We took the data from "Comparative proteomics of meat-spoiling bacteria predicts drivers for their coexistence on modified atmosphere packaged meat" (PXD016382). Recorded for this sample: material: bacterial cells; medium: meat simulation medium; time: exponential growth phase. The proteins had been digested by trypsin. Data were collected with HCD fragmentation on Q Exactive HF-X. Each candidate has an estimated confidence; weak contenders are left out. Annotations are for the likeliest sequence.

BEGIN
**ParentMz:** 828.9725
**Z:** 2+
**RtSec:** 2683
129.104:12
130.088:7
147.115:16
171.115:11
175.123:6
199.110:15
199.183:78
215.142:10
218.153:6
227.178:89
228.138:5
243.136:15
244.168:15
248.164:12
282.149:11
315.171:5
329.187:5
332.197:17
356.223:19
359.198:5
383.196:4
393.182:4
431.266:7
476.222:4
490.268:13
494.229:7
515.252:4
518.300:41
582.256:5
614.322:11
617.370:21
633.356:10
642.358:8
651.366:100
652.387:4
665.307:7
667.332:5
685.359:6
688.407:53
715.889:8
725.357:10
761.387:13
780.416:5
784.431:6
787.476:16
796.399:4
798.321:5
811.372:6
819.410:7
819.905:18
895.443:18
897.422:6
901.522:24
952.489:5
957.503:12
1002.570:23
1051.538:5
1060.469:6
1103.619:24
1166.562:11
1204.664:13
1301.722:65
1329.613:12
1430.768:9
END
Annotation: 147.115 [y1 +K], 218.153 [y2 +A], 332.197 [y3 +N], 431.266 [y4 +V], 518.300 [y5 +S], 617.370 [y6 +V], 688.407 [y7 +A], 787.476 [y8 +V], 901.522 [y9 +N], 1002.570 [y10 +T], 1103.619 [y11 +T], 1204.664 [y12 +T], 1301.722 [y13 +P], 651.366 [y13++], 1430.768 [y14 +E], 715.889 [y14++], 227.178 [b2 +LL], 356.223 [b3 +E], 129.104 [y1-H2O], 130.088 [y1-NH3], 315.171 [y3-NH3], 642.358 [y13-H2O++], 199.183 [a2], 171.115 [internal VA], 199.110 [internal PT], 215.142 [internal LE-CO], 243.136 [internal LE], 515.252 [internal PTTTN], 614.322 [internal PTTTNV]
Sequence: LLEPTTTNVAVSVNAK
Assignment confidence: 99%
PTMs: none
Formula: C72H125N19O25
Mass error: +12.7 ppm
Bonds covered: 14 of 15
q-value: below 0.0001
Protein match: Nucleoside hydrolase (KII88_04155, A0AB35FZA1)
Protein positions: 288-303
Precursor neutral mass: 1655.930 Da
Residues the ladder does not order: none
Likely interfering peptide: RFSEFLDGVDNQTK, charge 2, m/z 828.41; its peaks: 248.164 [y2], 490.268 [y4], 667.332 [b5], 761.387 [y7], 780.416 [b6], 895.443 [b7], 1051.538 [b9], 1166.562 [b10]